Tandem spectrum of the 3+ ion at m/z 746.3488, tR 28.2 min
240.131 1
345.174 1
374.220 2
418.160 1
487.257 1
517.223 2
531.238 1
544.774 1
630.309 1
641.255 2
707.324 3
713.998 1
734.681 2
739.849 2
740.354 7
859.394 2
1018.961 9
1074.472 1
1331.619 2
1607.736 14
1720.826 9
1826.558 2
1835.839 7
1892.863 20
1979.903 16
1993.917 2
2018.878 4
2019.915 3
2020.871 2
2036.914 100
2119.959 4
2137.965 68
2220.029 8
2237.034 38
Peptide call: VTGSGDIEFNEDVNRDDLNK
Confidence: 0.99
Alternatives: none
Calculated monoisotopic mass: 2236.0244 Da
Precursor mass error: +0.1 ppm
Matched intensity: 88%
Cleavages seen: 11 of 19
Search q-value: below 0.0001
Protein's organism: Flavobacterium johnsoniae
Neutral mass: 2236.025 Da
Order taken from the database: N10-E11, V13-K20
Peak identities:
mz,ion
240.131,b3-18
345.174,b4
487.257,y8^2
517.223,b6
544.774,y9^2
630.309,b7
739.849,y12^2
1018.961,y18^2
1331.619,y11
1607.736,y13
1720.826,y14
1835.839,y15
1892.863,y16
1979.903,y17
2036.914,y18
2119.959,y19-18
2137.965,y19
2237.034,parent

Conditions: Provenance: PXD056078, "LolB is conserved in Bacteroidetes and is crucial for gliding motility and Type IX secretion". Source organism: Flavobacterium johnsoniae. Protein digestion was performed with trypsin. Analysis was carried out on timsTOF Pro.